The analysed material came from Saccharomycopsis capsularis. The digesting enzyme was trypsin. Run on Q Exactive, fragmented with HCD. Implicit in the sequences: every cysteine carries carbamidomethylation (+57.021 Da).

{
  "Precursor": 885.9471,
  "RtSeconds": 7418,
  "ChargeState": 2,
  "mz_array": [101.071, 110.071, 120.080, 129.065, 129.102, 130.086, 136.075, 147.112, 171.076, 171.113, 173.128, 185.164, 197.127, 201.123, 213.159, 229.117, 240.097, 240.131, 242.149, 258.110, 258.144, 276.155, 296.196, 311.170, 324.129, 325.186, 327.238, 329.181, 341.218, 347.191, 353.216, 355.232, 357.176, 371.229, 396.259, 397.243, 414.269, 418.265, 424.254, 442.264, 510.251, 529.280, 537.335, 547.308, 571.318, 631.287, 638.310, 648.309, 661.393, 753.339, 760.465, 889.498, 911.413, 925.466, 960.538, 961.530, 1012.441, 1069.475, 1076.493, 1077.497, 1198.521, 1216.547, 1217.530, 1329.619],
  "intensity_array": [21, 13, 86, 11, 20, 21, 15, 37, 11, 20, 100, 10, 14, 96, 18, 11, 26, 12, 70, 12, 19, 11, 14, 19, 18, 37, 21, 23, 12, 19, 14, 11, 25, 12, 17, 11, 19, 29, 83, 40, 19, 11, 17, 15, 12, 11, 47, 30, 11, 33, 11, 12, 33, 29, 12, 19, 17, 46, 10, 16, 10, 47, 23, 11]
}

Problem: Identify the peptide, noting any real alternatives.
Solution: TVLGAIFGTGTN(deam)GAYAEK
Confidence in the match: 0.99

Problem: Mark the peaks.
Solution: y1 (147.112), y2 (276.155), y3 (347.191), y4 (510.251), y6 (638.310), y7 (753.339), y9 (911.413), y10 (1012.441), y11 (1069.475), y12 (1216.547), y13 (1329.619), b2 (201.123), b4 (371.229), b5 (442.264), y1-H2O (129.102), y1-NH3 (130.086), y2-H2O (258.144), y3-H2O (329.181), y12-H2O (1198.521), b3-H2O (296.196), b4-H2O (353.216), b5-H2O (424.254), b6-H2O (537.335), a2 (173.128), a5 (414.269), int. GA-CO (101.071), int. GA (129.065), int. LG (171.113), int. VL-CO (185.164), int. VL (213.159), int. LGA (242.149), int. VLGA (341.218), int. LGAI (355.232), Imm-F (120.080), Imm-Y (136.075)

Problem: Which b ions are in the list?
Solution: b2, b4 and b5.